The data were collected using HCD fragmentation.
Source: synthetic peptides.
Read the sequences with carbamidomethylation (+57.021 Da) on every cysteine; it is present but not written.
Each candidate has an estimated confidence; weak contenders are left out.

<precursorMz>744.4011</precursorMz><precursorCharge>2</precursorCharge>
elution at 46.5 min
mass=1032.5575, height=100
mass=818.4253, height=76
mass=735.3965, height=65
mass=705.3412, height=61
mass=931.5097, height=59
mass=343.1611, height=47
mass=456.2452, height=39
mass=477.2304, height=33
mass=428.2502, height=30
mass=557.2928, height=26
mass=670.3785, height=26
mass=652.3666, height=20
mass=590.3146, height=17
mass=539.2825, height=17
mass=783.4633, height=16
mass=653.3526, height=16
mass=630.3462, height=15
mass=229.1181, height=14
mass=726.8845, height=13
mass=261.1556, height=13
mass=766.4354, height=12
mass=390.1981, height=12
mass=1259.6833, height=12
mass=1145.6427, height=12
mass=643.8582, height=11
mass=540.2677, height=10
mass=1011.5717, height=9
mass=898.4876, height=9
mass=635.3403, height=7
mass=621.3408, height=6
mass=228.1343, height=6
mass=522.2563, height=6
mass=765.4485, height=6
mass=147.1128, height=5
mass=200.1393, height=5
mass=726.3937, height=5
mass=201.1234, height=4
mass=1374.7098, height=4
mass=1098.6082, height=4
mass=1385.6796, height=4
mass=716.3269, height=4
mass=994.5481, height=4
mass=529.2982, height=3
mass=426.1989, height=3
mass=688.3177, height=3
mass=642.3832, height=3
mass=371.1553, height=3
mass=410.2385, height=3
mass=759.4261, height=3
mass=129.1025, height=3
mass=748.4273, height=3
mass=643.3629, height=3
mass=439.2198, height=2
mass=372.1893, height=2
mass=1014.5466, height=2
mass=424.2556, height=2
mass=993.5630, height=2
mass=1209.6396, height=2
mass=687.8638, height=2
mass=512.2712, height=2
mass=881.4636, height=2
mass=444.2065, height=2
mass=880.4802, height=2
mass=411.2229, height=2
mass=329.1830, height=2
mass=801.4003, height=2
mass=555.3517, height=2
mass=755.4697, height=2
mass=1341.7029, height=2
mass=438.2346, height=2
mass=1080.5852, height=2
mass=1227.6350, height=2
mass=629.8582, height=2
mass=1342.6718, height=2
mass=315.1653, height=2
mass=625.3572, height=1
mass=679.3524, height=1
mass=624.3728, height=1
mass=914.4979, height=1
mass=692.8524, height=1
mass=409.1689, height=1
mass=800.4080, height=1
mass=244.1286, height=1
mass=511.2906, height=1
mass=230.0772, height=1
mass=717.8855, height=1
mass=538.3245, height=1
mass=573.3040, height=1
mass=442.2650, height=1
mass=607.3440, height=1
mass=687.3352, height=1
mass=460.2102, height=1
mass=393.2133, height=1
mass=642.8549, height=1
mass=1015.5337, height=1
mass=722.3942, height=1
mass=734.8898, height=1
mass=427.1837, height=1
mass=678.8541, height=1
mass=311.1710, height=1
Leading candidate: LDNLTLLDLSENK (99%)
Molecular formula: C64H110N16O24; Calculated monoisotopic mass: 1486.7879 Da; Precursor mass error: -0.2 ppm; Matched intensity: 89%; Bond coverage: 12 of 12; Observed mass: 1486.788 Da; Residues the ladder does not order: none
Peak labels:
y1-H2O	129.1025
y1	147.1128
int(NL-CO)	200.1393
a2	201.1234
int(NL)	228.1343
b2	229.1181
int(DN)	230.0772
y2-NH3	244.1286
y2	261.1556
int(NLT-H2O)	311.1710
a3	315.1653
int(NLT)	329.1830
b3	343.1611
y3-H2O	372.1893
y3	390.1981
a4	428.2502
b4-H2O	438.2346
b4-NH3	439.2198
int(NLTL)	442.2650
int(DNLT)	444.2065
b4	456.2452
y4	477.2304
a5	529.2982
b5-H2O	539.2825
b5-NH3	540.2677
b5	557.2928
y5	590.3146
y11-H2O²⁺	621.3408
y11²⁺	630.3462
a6	642.3832
b6-H2O	652.3666
b6-NH3	653.3526
b6	670.3785
y12-H2O²⁺	678.8541
y12-NH3²⁺	679.3524
y6-H2O	687.3352
y12²⁺	687.8638
y6-NH3	688.3177
y6	705.3412
precursor-H2O²⁺	735.3965
a7	755.4697
b7-H2O	765.4485
b7-NH3	766.4354
b7	783.4633
y7-H2O	800.4080
y7-NH3	801.4003
y7	818.4253
b8-H2O	880.4802
b8-NH3	881.4636
b8	898.4876
y8	931.5097
b9-H2O	993.5630
b9-NH3	994.5481
b9	1011.5717
y9-H2O	1014.5466
y9-NH3	1015.5337
y9	1032.5575
b10-H2O	1080.5852
b10	1098.6082
y10	1145.6427
b11-H2O	1209.6396
y11	1259.6833
y12	1374.7098